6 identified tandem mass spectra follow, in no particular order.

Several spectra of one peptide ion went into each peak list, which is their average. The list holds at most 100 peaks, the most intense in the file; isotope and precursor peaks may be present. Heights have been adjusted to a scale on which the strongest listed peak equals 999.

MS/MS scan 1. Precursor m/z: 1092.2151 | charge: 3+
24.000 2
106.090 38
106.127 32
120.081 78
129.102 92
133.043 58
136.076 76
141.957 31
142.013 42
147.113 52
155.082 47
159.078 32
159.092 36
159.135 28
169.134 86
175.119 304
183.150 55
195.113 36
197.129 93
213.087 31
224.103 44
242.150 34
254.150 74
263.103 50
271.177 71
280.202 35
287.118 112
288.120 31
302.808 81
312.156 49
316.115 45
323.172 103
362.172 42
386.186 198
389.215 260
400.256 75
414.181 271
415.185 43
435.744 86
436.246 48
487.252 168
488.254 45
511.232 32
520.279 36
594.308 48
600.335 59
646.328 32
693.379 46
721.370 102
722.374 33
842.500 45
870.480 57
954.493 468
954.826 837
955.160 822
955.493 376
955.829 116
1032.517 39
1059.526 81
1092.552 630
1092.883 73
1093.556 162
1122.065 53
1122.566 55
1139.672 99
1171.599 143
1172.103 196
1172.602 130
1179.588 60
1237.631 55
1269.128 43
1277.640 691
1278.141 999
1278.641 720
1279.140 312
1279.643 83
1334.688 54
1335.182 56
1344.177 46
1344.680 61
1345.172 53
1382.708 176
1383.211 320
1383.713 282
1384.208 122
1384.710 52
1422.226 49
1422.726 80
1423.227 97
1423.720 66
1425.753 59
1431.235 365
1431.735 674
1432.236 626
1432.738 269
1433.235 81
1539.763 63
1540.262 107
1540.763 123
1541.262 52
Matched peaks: 175.119 -> y1+ | 389.215 -> y3+ | 195.113 -> y3++ | 870.480 -> y7+ | 435.744 -> y7++ | 1122.065 -> y19++ | 1171.599 -> y20++ | 1277.640 -> y22++ | 1382.708 -> y24++ | 1431.235 -> y25++ | 1539.763 -> y27++ | 197.129 -> b2+ | 254.150 -> b3+ | 414.181 -> b4+ | 511.232 -> b5+ | 721.370 -> b7+ | 1032.517 -> b10+ | 1269.128 -> y22-NH3++ | 1422.226 -> y25-H2O++ | 169.134 -> a2+ | 386.186 -> a4+ | 693.379 -> a7+ | 155.082 -> int PG | 159.078 -> int SA | 213.087 -> int PD | 263.103 -> int FD | 312.156 -> int PDV | 520.279 -> int PPIPD | 120.081 -> F immonium | 133.043 -> C(cam) immonium | 136.076 -> Y immonium | 415.185 -> b4+ iso1 | 436.246 -> y7++ iso1 | 722.374 -> b7+ iso1 | 1122.566 -> y19++ iso1 | 1172.103 -> y20++ iso1 | 1172.602 -> y20++ iso2 | 1278.141 -> y22++ iso1 | 1278.641 -> y22++ iso2 | 1279.140 -> y22++ iso3 | 1383.211 -> y24++ iso1 | 1383.713 -> y24++ iso2 | 1384.208 -> y24++ iso3 | 1422.726 -> y25-H2O++ iso1 | 1423.227 -> y25-H2O++ iso2 | 1423.720 -> y25-H2O++ iso3 | 1431.735 -> y25++ iso1 | 1432.236 -> y25++ iso2 | 1432.738 -> y25++ iso3 | 1540.262 -> y27++ iso1 | 1540.763 -> y27++ iso2 | 1541.262 -> y27++ iso3
Suggested sequence: VPGC(+57.02)PPIPDVMSAIITYMVTFDRLPDVDR (high, 90%)

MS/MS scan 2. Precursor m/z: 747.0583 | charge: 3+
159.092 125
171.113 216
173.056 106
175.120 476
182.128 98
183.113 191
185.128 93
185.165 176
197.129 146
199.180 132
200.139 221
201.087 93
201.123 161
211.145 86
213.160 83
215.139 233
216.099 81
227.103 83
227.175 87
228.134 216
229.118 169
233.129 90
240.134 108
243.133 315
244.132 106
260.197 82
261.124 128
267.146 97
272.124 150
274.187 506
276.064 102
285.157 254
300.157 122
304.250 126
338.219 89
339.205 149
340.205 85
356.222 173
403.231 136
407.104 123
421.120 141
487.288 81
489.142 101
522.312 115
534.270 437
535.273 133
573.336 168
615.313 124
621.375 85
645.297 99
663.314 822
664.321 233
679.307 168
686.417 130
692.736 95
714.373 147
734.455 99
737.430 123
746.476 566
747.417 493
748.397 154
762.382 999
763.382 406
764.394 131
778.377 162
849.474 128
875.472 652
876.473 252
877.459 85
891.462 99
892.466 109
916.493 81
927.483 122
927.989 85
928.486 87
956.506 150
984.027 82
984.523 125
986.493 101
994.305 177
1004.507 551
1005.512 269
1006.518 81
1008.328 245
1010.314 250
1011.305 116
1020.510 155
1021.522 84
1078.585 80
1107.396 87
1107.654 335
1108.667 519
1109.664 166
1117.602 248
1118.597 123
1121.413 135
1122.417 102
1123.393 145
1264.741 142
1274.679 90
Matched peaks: 175.120 -> y1+ | 573.336 -> y5+ | 686.417 -> y6+ | 849.474 -> y7+ | 1078.585 -> y9+ | 1004.507 -> y18-NH3++
Suggested sequence: VDFISVGTNDLTQYILAVDR (high, 90%)

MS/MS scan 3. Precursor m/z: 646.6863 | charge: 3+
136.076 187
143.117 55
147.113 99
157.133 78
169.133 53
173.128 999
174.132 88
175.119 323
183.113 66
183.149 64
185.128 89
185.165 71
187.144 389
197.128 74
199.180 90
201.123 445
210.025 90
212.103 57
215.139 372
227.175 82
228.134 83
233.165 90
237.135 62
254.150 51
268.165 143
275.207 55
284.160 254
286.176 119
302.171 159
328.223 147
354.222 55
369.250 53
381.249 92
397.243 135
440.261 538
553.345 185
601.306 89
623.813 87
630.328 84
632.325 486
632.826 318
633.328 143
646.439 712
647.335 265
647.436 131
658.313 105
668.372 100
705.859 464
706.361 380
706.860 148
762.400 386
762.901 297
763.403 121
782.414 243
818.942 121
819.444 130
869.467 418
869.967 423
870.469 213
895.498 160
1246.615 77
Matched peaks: 175.119 -> y1+ | 632.325 -> y11++ | 705.859 -> y12++ | 762.400 -> y13++ | 818.942 -> y14++ | 869.467 -> y15++ | 201.123 -> b2+ | 302.171 -> b3+ | 1246.615 -> y11-NH3+ | 623.813 -> y11-NH3++ | 183.113 -> b2-H2O+ | 284.160 -> b3-H2O+ | 397.243 -> b4-H2O+ | 173.128 -> a2+ | 187.144 -> int TL-CO | 197.128 -> int TL-H2O | 199.180 -> int LL-CO | 215.139 -> int TL | 227.175 -> int LL | 328.223 -> int TLL | 136.076 -> Y immonium | 174.132 -> a2+ iso1 | 632.826 -> y11++ iso1 | 633.328 -> y11++ iso2 | 706.361 -> y12++ iso1 | 706.860 -> y12++ iso2 | 762.901 -> y13++ iso1 | 763.403 -> y13++ iso2 | 819.444 -> y14++ iso1 | 869.967 -> y15++ iso1 | 870.469 -> y15++ iso2
Suggested sequence: TVTLLFPSTGENRLYAR (high, 90%)

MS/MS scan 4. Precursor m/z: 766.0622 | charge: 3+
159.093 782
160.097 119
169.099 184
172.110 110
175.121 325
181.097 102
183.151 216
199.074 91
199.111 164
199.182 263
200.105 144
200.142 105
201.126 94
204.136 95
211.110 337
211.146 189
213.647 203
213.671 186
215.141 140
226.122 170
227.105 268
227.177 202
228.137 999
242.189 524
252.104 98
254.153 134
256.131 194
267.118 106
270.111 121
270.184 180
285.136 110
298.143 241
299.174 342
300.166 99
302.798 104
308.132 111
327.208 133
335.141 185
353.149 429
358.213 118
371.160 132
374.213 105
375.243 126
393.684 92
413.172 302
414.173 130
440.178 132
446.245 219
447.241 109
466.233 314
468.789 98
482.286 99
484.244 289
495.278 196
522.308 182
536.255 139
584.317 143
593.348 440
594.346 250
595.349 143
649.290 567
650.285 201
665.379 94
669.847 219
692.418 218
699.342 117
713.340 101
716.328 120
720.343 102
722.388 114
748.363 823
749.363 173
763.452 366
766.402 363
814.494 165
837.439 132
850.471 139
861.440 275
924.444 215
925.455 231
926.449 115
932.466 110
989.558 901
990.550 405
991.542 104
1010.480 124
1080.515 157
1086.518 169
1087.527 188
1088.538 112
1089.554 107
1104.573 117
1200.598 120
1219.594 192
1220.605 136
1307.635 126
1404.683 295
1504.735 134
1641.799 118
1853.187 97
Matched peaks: 175.121 -> y1+ | 375.243 -> y3+ | 522.308 -> y4+ | 593.348 -> y5+ | 692.418 -> y6+ | 763.452 -> y7+ | 989.558 -> y9+ | 495.278 -> y9++ | 1104.573 -> y10+ | 1219.594 -> y11+ | 228.137 -> b2+ | 299.174 -> b3+ | 1307.635 -> b12+ | 1404.683 -> b13+ | 358.213 -> y3-NH3+ | 1087.527 -> y10-NH3+ | 211.110 -> b2-NH3+ | 200.142 -> a2+ | 298.143 -> int PEA | 413.172 -> int DPEA | 594.346 -> int PIFHV | 414.173 -> int DPEA iso1 | 595.349 -> int PIFHV iso1 | 990.550 -> y9+ iso1 | 991.542 -> y9+ iso2 | 1088.538 -> y10-NH3+ iso1 | 1089.554 -> y10-NH3+ iso2 | 1220.605 -> y11+ iso1
Suggested sequence: VQAPIFHVNADDPEAVAFVTR (very high, 99%)

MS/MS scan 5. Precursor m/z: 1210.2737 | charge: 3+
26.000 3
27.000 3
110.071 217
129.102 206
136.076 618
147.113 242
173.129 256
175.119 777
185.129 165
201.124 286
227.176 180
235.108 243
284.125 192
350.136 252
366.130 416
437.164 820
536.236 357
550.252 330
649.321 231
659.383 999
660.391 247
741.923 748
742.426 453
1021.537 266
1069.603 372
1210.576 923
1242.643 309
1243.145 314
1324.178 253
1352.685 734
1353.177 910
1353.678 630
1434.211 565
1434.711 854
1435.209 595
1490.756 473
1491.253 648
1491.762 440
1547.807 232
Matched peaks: 175.119 -> y1+ | 659.383 -> y6+ | 1069.603 -> y10+ | 741.923 -> y14++ | 1021.537 -> y19++ | 1242.643 -> y23++ | 1324.178 -> y24++ | 1352.685 -> y25++ | 1434.211 -> y26++ | 1490.756 -> y27++ | 536.236 -> b5+ | 649.321 -> b6+ | 284.125 -> b3-H2O+ | 185.129 -> int AI | 227.176 -> int IL | 235.108 -> int YA | 350.136 -> int DYA | 366.130 -> int SDY | 437.164 -> int SDYA | 136.076 -> Y immonium | 660.391 -> y6+ iso1 | 742.426 -> y14++ iso1 | 1243.145 -> y23++ iso1 | 1353.177 -> y25++ iso1 | 1353.678 -> y25++ iso2 | 1434.711 -> y26++ iso1 | 1435.209 -> y26++ iso2 | 1491.253 -> y27++ iso1 | 1491.762 -> y27++ iso2
Suggested sequence: VSDYAILYGYSQQVNQAMDSGLRPVVDSVNAIR (high, 90%)

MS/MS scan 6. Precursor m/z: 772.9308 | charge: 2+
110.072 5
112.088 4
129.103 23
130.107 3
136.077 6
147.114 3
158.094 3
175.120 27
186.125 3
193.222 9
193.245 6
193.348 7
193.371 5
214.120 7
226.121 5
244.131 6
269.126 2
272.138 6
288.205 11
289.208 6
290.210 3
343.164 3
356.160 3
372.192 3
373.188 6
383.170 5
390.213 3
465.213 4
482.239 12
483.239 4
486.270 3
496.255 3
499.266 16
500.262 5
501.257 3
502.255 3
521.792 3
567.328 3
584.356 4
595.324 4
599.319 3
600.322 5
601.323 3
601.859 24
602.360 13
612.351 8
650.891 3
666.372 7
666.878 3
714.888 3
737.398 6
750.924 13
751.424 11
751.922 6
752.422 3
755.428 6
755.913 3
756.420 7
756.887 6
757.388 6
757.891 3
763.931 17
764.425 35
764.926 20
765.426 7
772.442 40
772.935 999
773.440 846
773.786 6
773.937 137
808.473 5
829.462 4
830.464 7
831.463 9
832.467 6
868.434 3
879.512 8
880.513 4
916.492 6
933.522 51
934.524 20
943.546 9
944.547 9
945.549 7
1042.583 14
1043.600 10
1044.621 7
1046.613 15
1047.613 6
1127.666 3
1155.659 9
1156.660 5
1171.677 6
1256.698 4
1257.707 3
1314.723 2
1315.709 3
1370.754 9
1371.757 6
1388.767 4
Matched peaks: 175.120 -> y1+ | 390.213 -> y3+ | 737.398 -> y6+ | 933.522 -> y8+ | 1046.613 -> y9+ | 601.859 -> y10++ | 214.120 -> b2+ | 343.164 -> b3+ | 499.266 -> b4+ | 612.351 -> b5+ | 808.473 -> b7+ | 879.512 -> b8+ | 1042.583 -> b9+ | 521.792 -> b9++ | 1155.659 -> b10+ | 1256.698 -> b11+ | 1370.754 -> b12+ | 158.094 -> y1-NH3+ | 272.138 -> y2-NH3+ | 373.188 -> y3-NH3+ | 486.270 -> y4-NH3+ | 916.492 -> y8-NH3+ | 1314.723 -> y11-NH3+ | 714.888 -> y12-NH3++ | 482.239 -> b4-NH3+ | 595.324 -> b5-NH3+ | 186.125 -> a2+ | 584.356 -> a5+ | 1127.666 -> a10+ | 763.931 -> precursor-H2O++ | 764.425 -> precursor-NH3++ | 772.935 -> precursor++ | 112.088 -> R-NH3 immonium | 136.077 -> Y immonium | 483.239 -> b4-NH3+ iso1 | 500.262 -> b4+ iso1 | 501.257 -> b4+ iso2 | 602.360 -> y10++ iso1 | 764.926 -> precursor-NH3++ iso1 | 765.426 -> precursor-NH3++ iso2 | 773.440 -> precursor++ iso1 | 773.937 -> precursor++ iso2 | 880.513 -> b8+ iso1 | 934.524 -> y8+ iso1 | 1043.600 -> b9+ iso1 | 1047.613 -> y9+ iso1 | 1156.660 -> b10+ iso1 | 1257.707 -> b11+ iso1 | 1315.709 -> y11-NH3+ iso1 | 1371.757 -> b12+ iso1
Suggested sequence: VNERIPVAYLTNR (very high, 99%)

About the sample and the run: The biological material was derived from Escherichia coli. Acquired with HCD fragmentation.